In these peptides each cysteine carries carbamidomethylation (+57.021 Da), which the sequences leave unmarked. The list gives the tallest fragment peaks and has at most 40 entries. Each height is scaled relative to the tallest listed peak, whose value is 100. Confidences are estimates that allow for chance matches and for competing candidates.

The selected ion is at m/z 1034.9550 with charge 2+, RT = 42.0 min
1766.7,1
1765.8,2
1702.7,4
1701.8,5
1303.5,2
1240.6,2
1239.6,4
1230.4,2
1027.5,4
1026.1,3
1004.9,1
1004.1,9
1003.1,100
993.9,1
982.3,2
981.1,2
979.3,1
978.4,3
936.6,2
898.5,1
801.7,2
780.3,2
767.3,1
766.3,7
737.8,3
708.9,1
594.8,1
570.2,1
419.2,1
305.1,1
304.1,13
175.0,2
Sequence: (pyro)-QYETM(ox)AVLRPDMSEDER
How sure: 0.99
PTMs: cyclisation to pyroglutamate on the N-terminus and oxidation on M5
Precursor mass error: +3.7 ppm
Matched intensity: 20%
Bonds covered: 5 of 16
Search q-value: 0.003
Precursor neutral mass: 2067.895 Da
Peak identities: y1 (175.0); y2 (304.1); y3 (419.2); y6 (766.3); y6 13C (767.3); y8 (978.4); y8 13C (979.3); prec-H2O²⁺ (1026.1); b11 (1303.5); b15 (1765.8); b15 13C (1766.7)

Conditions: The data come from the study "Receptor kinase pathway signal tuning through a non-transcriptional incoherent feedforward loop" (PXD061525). The sample originates from Arabidopsis thaliana. The study asks how CLE45 peptide signalling through the receptor kinase BAM3 regulates its downstream effector MAKR5 in Arabidopsis vascular development. MAKR5-GFP was immunoprecipitated from wild-type or bam3-2 backgrounds after mock or CLE45 treatment in three experiments (roots, seedlings, VISUAL-assay cotyledons). Interactors and MAKR5 phosphorylation were analysed by LC-MS/MS. Recorded for this sample: treatment: CLE45 peptide; material: roots; dose: 20 nM; time: 3 h treatment; extract: anti-GFP immunoprecipitate, gel lane 15-250 kDa. Digestion was done with trypsin. Instrument: Orbitrap Fusion. Fragment m/z values are accurate only to about 0.5.